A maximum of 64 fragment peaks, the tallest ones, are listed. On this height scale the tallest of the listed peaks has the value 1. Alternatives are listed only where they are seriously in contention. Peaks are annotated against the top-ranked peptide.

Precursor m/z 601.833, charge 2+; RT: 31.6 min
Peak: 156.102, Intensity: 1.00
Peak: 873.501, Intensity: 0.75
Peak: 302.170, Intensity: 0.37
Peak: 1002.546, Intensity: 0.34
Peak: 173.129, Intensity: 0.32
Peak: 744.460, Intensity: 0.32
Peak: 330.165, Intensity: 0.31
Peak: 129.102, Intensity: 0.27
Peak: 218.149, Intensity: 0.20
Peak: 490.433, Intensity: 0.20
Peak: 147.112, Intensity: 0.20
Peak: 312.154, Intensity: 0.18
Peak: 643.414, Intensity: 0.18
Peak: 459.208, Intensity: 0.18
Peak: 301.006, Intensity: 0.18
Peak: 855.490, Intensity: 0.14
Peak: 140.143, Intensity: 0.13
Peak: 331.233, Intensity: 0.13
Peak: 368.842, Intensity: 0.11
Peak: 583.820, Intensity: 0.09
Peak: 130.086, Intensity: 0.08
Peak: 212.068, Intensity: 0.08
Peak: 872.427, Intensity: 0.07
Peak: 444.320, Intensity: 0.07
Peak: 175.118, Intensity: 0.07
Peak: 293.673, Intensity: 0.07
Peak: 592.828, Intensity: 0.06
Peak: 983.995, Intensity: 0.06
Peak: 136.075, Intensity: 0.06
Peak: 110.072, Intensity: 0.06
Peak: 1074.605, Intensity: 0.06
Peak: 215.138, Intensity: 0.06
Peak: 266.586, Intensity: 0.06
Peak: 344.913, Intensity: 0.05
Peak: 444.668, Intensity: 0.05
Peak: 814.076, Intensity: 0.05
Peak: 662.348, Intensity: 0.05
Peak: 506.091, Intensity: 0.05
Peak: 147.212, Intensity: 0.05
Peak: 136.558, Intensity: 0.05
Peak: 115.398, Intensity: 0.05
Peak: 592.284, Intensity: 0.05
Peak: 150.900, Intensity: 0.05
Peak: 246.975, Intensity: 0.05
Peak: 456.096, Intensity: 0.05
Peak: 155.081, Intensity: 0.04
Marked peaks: y1 +K at 147.11, y2 +A at 218.15, y3 +L at 331.23, y4 +L at 444.32, y6 +AQ at 643.41, y7 +T at 744.46, y8 +E at 873.50, y9 +E at 1002.55, b2 +K[+72.0211]E at 330.17, b3 +E at 459.21, b7 at 872.43, y1-H2O at 129.10, y1-NH3 at 130.09, y8-H2O at 855.49, b2-H2O at 312.15, a1 at 173.13, a2 at 302.17, parent-H2O 2+ at 592.83
Interpretation: K[+72.0211]EETAQLLAK - 0.90
Mods: lactylation on K1 | Theoretical neutral mass: 1201.6554 Da | Bond coverage: 8 of 9 | From protein: Translation elongation factor 2 (LOC113213389, A0A6J1T4J1) | Location: 295-304

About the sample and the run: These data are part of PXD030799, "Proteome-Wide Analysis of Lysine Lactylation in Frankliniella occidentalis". Source species: Frankliniella sp. BIOUG14947-G11. The sample: material: whole insect; extract: anti-lactyllysine immunoaffinity enrichment. Proteolysis: trypsin. How were the spectra acquired? On Q Exactive HF, using HCD.